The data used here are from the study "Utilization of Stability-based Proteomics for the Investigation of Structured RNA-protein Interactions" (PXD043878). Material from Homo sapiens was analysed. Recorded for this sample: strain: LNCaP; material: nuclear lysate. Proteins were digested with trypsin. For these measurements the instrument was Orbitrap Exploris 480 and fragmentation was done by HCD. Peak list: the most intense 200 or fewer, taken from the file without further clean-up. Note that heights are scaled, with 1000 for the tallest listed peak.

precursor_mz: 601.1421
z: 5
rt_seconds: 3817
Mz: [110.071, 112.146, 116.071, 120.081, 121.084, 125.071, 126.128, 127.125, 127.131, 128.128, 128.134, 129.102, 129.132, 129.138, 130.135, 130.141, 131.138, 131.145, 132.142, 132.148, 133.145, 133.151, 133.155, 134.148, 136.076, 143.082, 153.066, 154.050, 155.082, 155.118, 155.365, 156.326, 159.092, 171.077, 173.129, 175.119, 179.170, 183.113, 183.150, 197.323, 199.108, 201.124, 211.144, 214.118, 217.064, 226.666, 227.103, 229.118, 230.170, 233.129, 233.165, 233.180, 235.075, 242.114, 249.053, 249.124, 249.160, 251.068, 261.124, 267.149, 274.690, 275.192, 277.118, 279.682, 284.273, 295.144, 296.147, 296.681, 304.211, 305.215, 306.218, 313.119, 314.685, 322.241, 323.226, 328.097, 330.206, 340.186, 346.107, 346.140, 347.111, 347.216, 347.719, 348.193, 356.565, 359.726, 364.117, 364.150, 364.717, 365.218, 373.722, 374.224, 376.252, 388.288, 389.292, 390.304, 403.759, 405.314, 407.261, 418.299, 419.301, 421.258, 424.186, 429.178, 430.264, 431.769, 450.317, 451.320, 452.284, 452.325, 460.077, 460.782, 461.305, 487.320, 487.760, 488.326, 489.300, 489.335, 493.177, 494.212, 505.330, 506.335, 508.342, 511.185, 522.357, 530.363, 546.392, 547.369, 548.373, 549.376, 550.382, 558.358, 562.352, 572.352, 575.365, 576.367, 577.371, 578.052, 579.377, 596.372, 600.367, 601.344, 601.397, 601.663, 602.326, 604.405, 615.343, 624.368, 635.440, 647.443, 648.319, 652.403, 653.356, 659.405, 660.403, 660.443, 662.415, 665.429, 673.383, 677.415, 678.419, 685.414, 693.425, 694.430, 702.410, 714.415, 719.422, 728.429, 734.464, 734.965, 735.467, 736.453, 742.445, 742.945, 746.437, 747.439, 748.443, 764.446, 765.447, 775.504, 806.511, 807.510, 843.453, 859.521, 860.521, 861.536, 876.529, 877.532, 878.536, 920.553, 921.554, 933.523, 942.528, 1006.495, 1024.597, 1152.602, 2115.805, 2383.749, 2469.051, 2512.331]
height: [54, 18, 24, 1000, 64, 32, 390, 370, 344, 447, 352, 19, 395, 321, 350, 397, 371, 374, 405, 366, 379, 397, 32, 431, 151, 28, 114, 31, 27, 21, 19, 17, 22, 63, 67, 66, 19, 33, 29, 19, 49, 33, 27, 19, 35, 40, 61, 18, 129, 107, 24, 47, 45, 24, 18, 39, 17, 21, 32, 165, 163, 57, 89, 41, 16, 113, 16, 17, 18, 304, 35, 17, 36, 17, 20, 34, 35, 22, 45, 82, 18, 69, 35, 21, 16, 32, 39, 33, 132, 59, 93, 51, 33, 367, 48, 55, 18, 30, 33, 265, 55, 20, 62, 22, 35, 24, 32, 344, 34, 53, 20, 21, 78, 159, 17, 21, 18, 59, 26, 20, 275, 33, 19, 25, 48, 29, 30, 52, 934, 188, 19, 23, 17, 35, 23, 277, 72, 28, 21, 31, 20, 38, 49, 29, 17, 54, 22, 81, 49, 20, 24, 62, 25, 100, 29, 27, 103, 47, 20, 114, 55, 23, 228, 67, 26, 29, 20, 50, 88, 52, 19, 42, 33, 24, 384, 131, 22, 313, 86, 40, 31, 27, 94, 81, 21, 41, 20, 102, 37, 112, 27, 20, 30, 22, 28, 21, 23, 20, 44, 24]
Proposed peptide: (+304.21)-ISATSIFFESM(+15.99)PYK(+304.21)LNPK(+304.21)
Assignment confidence: 0.99
PTMs: a TMTpro tag on the N-terminus, oxidation on M11, a TMTpro tag on K14 and a TMTpro tag on K18 | Chemical formula: C121[13C]21H224N24[15N]6O37S | Theoretical neutral mass: 3000.6816 Da | Explained intensity: 77% | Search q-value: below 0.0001 | Protein's organism: Homo sapiens
Marked peaks:
y1+ +K(+304.21) 451.320
y2+ +P 548.373
y2++ 274.690
y3+ +N 662.415
y4+ +L 775.504
y5++ +K(+304.21) 604.405
y7++ +PY 734.464
b1+ +(+304.21)-I 418.299
b2+ +S 505.330
b3+ +A 576.367
b4+ +T 677.415
b5+ +S 764.446
b6+ +I 877.532
b7+ +F 1024.597
y2-H2O+ 530.363
b2-H2O+ 487.320
b3-H2O+ 558.358
b4-H2O+ 659.405
b5-H2O+ 746.437
b6-H2O+ 859.521
a1+ 390.304
a5+ 736.453
int(SI-CO) 173.129
int(SI-H2O) 183.113
int(SI) 201.124
int(SM(+15.99)-H2O) 217.064
int(PY-CO) 233.129
int(SM(+15.99)) 235.075
int(FE-CO) 249.124
int(PY) 261.124
int(FF-CO) 267.149
int(FE) 277.118
int(FF) 295.144
int(ESM(+15.99)-H2O) 346.107
int(FES-H2O) 346.140
int(SIF) 348.193
int(ESM(+15.99)) 364.117
int(FES) 364.150
int(FFE) 424.186
int(FESM(+15.99)) 511.185
int(K(+304.21)L) 546.392
int(YK(+304.21)) 596.372
int(PYK(+304.21)) 693.425
int(PYK(+304.21)L) 806.511
int(PYK(+304.21)LN) 920.553
Imm-F 120.081
Imm-Y 136.076
cleaved tag 305.215
tag reporter 126.128
tag reporter 127.125
tag reporter 127.131
tag reporter 128.128
tag reporter 128.134
tag reporter 129.132
tag reporter 129.138
tag reporter 130.135
tag reporter 130.141
tag reporter 131.138
tag reporter 131.145
tag reporter 132.142
tag reporter 132.148
tag reporter 133.145
tag reporter 133.151
tag reporter 133.155
tag reporter 134.148
Imm-F M+1 121.084
y2++ M+1 275.192
int(FF) M+1 296.147
cleaved tag M+1 306.218
int(ESM(+15.99)-H2O) M+1 347.111
b1+ M+1 419.301
y1+ M+1 452.325
b2-H2O+ M+1 488.326
b2+ M+1 506.335
y2+ M+1 549.376
y2+ M+2 550.382
b3+ M+1 577.371
b4-H2O+ M+1 660.403
b4+ M+1 678.419
int(PYK(+304.21)) M+1 694.430
y7++ M+1 734.965
y7++ M+2 735.467
b5-H2O+ M+1 747.439
b5-H2O+ M+2 748.443
b5+ M+1 765.447
int(PYK(+304.21)L) M+1 807.510
b6-H2O+ M+1 860.521
b6+ M+1 878.536
int(PYK(+304.21)LN) M+1 921.554